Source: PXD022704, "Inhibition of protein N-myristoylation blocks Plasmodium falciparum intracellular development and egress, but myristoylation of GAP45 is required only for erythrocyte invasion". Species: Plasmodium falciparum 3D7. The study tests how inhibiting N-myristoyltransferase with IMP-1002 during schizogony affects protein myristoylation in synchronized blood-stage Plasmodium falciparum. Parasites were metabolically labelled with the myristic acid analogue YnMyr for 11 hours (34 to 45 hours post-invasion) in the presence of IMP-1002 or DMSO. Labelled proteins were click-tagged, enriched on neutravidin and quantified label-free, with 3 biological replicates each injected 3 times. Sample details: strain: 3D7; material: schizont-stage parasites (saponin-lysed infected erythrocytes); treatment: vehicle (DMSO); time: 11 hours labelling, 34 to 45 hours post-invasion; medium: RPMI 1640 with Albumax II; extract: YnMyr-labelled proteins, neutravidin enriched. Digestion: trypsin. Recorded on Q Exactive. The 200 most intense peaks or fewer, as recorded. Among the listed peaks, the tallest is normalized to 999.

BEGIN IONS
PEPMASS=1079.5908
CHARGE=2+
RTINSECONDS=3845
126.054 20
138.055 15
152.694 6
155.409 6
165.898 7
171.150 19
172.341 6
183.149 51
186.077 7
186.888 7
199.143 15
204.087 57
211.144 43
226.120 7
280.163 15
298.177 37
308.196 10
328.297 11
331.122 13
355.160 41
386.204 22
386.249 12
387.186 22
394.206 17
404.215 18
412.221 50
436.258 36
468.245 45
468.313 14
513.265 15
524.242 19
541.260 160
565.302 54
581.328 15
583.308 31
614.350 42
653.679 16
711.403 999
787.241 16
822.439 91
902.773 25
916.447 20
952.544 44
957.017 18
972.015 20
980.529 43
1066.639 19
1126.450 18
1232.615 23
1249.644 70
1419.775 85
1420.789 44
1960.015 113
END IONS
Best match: VVPLSNEPQEIIQPPIQEK
Probability correct: 90%
Mods: none
Elemental formula: C97H160N24O31
Precursor mass error: -0.5 ppm
Explained intensity: 80%
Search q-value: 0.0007
Protein's organism: Plasmodium falciparum
Observed mass: 2157.167 Da
Residues the ladder does not order: P3-E7, P8-I11, I12-Q13, P15-I16, Q17-K19
Assigned peaks:
171.150: a2
183.149: internal PL-CO
199.143: b2
211.144: internal PL
226.120: internal PQ
280.163: internal PLS-H2O
298.177: internal PLS
308.196: internal PPI
331.122: internal SNE
355.160: internal EPQ
386.204: y3-H2O
387.186: y3-NH3
404.215: y3
412.221: internal PLSN
436.258: internal IQPP
468.245: internal PQEI
541.260: internal PLSNE
581.328: internal PQEII
614.350: y5
711.403: y6
822.439: y7-NH3
952.544: y8
972.015: y17-NH3^2+
980.529: y17^2+
1419.775: y12
1420.789: y12 isotope
1960.015: y17